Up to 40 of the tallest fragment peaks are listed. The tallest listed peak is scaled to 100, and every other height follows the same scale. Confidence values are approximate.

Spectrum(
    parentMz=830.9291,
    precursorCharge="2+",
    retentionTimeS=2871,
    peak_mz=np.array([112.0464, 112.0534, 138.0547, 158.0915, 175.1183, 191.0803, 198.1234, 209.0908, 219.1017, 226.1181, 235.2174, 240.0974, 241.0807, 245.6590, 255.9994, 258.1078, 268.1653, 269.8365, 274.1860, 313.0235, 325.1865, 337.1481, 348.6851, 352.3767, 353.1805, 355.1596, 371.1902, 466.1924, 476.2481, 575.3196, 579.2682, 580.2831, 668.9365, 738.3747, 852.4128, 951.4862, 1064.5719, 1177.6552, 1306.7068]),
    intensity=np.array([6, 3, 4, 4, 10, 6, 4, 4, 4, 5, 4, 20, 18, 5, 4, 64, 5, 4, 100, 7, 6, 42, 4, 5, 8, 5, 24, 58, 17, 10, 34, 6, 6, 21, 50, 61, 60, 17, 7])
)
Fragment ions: 175.1183: y1+ +R, 274.1860: y2+ +V, 476.2481: y4+ +SD, 575.3196: y5+ +V, 738.3747: y6+ +Y, 852.4128: y7+ +N, 951.4862: y8+ +V, 1064.5719: y9+ +L, 1177.6552: y10+ +L, 1306.7068: y11+ +E, 355.1596: b3+ +EPQ, 158.0915: y1-NH3+, 209.0908: b2-H2O+, 337.1481: b3-H2O+, 466.1924: b4-H2O+, 198.1234: int(PQ-CO), 226.1181: int(PQ), 240.0974: int(QE-H2O), 258.1078: int(QE), 353.1805: int(QEL-H2O), 371.1902: int(QEL)
Match: EPQELLVNYVSDVR (prob. 0.98)
Mods: none; Elemental formula: C73H117N19O25; Matched intensity: 82%; Taxon: Homo sapiens; Neutral mass: 1659.844 Da; Order taken from the database: E1-Q3, S11-D12

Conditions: The sample was taken from Homo sapiens. Tandem mass spectra were obtained by HCD.